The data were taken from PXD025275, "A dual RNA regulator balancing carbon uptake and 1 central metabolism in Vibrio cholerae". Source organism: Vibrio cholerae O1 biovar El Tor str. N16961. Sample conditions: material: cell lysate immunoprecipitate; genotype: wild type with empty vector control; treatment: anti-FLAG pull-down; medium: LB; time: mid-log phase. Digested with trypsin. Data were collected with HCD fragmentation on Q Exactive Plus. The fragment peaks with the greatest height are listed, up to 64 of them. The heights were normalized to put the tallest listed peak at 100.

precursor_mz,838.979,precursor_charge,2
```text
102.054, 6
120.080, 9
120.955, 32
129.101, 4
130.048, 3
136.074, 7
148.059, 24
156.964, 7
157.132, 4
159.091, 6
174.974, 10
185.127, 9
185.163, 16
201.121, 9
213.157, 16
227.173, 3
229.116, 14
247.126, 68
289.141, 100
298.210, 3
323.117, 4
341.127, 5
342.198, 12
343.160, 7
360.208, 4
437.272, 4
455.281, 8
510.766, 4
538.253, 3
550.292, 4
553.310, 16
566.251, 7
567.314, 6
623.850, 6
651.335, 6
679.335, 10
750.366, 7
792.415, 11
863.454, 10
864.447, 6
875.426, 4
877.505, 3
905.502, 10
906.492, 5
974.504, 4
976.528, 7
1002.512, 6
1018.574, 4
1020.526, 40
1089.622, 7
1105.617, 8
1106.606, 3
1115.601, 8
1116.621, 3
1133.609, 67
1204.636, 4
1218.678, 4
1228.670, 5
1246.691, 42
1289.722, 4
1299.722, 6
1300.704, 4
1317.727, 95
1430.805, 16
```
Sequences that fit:
1) EVLILAEHDILAIVE 0.98
Backbone bonds with an ion: 10 of 14
Protein: Co-chaperonin GroES 1 (groES1, Q9KNR6)
Measured neutral mass: 1675.943 Da
Annotation: 102.054 is a1, 130.048 is y1-H2O, 148.059 is y1, 157.132 is internal LA-CO, 185.127 is internal LA, 185.163 is internal VL-CO, 201.121 is a2, 213.157 is internal VL, 227.173 is internal LI, 229.116 is b2, 247.126 is y2, 298.210 is internal ILA, 342.198 is b3, 360.208 is y3, 437.272 is b4-H2O, 455.281 is b4, 510.766 is b9^2, 623.850 is b11^2, 877.505 is a8, 905.502 is b8, 1002.512 is b9-H2O, 1020.526 is b9, 1105.617 is a10, 1115.601 is b10-H2O, 1133.609 is b10, 1204.636 is y11-H2O, 1228.670 is b11-H2O, 1246.691 is b11, 1299.722 is b12-H2O, 1317.727 is b12, 1430.805 is b13